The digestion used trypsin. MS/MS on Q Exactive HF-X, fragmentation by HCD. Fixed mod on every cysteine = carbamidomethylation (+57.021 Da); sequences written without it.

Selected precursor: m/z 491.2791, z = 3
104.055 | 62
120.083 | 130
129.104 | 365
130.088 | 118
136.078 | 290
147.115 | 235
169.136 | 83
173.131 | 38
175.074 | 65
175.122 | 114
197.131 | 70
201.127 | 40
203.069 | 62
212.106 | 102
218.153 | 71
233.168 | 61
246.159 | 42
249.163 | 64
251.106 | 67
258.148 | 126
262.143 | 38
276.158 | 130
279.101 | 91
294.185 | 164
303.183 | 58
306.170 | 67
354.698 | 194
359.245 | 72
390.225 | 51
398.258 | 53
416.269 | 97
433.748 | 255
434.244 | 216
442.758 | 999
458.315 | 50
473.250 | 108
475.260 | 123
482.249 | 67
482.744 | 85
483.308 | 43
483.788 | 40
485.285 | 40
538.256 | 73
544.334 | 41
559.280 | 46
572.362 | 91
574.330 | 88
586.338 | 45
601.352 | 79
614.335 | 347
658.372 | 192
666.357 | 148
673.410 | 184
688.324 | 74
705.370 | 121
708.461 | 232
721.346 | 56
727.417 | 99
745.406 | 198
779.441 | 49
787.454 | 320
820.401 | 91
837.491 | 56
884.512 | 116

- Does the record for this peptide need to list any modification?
  No modifications to list.

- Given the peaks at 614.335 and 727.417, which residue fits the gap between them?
  Gap of 113.082 observed, consistent with residue mass 113.084 for leucine or isoleucine (L/I).

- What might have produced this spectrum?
  RQISELSGGQLQR [0.99]

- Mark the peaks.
  614.34: b5+
745.41: y7+
658.37: y6+
175.12: y1+
727.42: b6+
416.27: y3+
601.35: y5+
303.18: y2+
398.26: b3+
586.34: a5+
544.33: y4+

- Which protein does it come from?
  Manganese ABC transporter (ATP-binding protein) (mntB, A0A2X0QLX6, Brochothrix thermosphacta), residues 124 to 136; the same sequence is also encoded elsewhere (other genes: 1).